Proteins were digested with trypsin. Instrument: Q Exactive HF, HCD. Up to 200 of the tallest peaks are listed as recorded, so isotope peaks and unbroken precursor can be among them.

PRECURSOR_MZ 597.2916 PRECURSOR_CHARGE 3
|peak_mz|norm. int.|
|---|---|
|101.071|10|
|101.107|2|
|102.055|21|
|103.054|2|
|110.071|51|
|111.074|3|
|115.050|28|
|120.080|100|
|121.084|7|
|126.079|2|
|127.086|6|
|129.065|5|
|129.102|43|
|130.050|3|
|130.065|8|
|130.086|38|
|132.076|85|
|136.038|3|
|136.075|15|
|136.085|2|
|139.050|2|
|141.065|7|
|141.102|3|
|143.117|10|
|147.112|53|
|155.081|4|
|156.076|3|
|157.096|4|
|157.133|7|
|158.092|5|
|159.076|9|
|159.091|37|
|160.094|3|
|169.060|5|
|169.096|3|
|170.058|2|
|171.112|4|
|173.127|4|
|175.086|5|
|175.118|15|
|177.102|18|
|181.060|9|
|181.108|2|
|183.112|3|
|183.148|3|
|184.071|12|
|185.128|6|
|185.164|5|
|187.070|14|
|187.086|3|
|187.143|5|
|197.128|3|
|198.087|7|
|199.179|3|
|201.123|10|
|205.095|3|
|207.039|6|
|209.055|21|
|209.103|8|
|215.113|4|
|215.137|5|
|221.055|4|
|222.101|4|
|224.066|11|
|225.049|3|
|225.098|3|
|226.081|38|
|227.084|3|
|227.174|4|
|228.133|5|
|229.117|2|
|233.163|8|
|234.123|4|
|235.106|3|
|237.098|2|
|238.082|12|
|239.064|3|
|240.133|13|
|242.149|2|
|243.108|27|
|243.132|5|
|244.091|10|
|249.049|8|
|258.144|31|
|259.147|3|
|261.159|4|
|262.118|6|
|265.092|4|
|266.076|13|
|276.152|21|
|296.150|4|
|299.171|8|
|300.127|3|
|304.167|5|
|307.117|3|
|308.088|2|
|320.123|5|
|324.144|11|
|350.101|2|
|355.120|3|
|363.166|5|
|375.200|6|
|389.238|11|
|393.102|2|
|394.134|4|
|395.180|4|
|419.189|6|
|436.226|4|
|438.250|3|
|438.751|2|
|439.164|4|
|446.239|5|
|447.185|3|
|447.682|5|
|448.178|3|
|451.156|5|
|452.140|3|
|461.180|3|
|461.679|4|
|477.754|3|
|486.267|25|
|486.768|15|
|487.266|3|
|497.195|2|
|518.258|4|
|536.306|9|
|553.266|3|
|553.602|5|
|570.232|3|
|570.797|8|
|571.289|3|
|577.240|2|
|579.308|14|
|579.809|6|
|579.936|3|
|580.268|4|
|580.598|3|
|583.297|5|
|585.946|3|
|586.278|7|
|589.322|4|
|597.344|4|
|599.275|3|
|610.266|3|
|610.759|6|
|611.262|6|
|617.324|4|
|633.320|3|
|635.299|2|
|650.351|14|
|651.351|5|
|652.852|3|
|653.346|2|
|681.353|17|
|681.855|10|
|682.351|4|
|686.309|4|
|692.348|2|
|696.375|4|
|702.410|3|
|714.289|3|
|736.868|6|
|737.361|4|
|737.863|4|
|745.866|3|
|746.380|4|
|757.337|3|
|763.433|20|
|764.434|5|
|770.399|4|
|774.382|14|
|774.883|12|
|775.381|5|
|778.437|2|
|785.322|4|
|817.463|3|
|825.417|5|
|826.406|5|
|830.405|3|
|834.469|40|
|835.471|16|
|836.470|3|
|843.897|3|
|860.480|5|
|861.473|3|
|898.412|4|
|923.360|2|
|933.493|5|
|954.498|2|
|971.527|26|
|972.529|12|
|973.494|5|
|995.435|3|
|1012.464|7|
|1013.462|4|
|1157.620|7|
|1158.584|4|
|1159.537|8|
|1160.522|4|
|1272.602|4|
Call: NQGEGFWHALNFLEK (very high, 99%)
Modified residues: none | Monoisotopic mass: 1788.8584 Da | Error: -3.0 ppm | Matched intensity: 59% | Bonds covered: 12 of 14 | Observed mass: 1788.853 Da
Fragment matches: 101.071 = imm. Q, 101.107 = imm. K, 102.055 = imm. E, 110.071 = imm. H, 111.074 = imm. H iso1, 120.080 = imm. F, 121.084 = imm. F iso1, 129.102 = y(1)-H2O, 130.086 = y(1)-NH3, 147.112 = y(1), 157.133 = AL-CO internal, 159.076 = GE-CO internal, 159.091 = imm. W, 160.094 = imm. W iso1, 169.060 = GE-H2O internal, 177.102 = GF-CO internal, 181.108 = HA-CO internal, 185.128 = AL internal, 187.070 = GE internal, 205.095 = GF internal, 209.103 = HA internal, 215.113 = a(2), 215.137 = LE-CO internal, 225.098 = b(2)-H2O, 226.081 = b(2)-NH3, 227.084 = b(2)-NH3 iso1, 228.133 = LN internal, 233.163 = FL-CO internal, 234.123 = NF-CO internal, 243.108 = b(2), 243.132 = LE internal, 244.091 = GEG internal, 258.144 = y(2)-H2O, 259.147 = y(2)-H2O iso1, 261.159 = FL internal, 262.118 = NF internal, 276.152 = y(2), 296.150 = WH-CO internal, 299.171 = ALN internal, 300.127 = b(3), 324.144 = WH internal, 375.200 = LNF internal, 389.238 = y(3), 395.180 = WHA internal, 436.226 = HALN internal, 446.239 = ALNF internal, 477.754 = y(8)-NH3 2+, 486.267 = y(8) 2+, 486.768 = y(8) 2+ iso1, 487.266 = y(8) 2+ iso2, 536.306 = y(4), 570.797 = y(9)-NH3 2+, 579.308 = y(9) 2+, 579.809 = y(9) 2+ iso1, 633.320 = y(5)-NH3, 650.351 = y(5), 651.351 = y(5) iso1, 681.353 = y(11) 2+, 681.855 = y(11) 2+ iso1, 682.351 = y(11) 2+ iso2, 736.868 = y(12)-H2O 2+, 745.866 = y(12) 2+, 763.433 = y(6), 764.434 = y(6) iso1, 774.382 = y(13) 2+, 774.883 = y(13) 2+ iso1, 775.381 = y(13) 2+ iso2, 834.469 = y(7), 835.471 = y(7) iso1, 836.470 = y(7) iso2, 954.498 = y(8)-NH3, 971.527 = y(8), 972.529 = y(8) iso1